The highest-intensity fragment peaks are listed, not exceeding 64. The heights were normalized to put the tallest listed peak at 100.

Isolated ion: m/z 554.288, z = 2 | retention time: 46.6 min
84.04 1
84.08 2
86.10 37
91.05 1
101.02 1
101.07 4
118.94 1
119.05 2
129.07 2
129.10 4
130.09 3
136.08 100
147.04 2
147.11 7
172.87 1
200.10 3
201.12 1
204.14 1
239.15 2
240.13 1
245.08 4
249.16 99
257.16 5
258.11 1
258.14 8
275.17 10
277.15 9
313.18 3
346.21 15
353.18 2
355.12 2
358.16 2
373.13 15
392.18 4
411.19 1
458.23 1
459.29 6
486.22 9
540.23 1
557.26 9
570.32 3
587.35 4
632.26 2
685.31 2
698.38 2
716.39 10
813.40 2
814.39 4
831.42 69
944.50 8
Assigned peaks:
147.11 y1
275.17 y2
346.21 y3
459.29 y4
587.35 y5
716.39 y6
831.42 y7
944.50 y8
277.15 b2
392.18 b3
129.10 y1-H2O
130.09 y1-NH3
257.16 y2-H2O
258.14 y2-NH3
570.32 y5-NH3
698.38 y6-H2O
813.40 y7-H2O
814.39 y7-NH3
632.26 b5-NH3
249.16 a2
200.10 int. AQ
245.08 int. DE
313.18 int. QLA
355.12 int. DEQ-H2O
358.16 int. IDE
373.13 int. DEQ
486.22 int. IDEQ
84.04 imm. E-H2O
84.08 imm. K-NH3
86.10 imm. L/I
101.07 imm. Q
136.08 imm. Y
Top hit: YIDEQLAQK (prob. 99%)
Modifications: none
Theoretical neutral mass: 1106.5608 Da
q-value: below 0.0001
Order not fixed by the main ion series: none

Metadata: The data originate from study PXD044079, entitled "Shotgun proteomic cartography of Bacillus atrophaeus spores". Sample source (organism): Bacillus atrophaeus ATCC 9372. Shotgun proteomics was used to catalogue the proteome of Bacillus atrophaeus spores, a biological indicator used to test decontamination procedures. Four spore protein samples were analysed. Sample conditions: strain: ATCC 9372; material: spores; extract: SDS-PAGE single band, trypsin digest. Enzyme: trypsin. These spectra were measured on Q Exactive HF.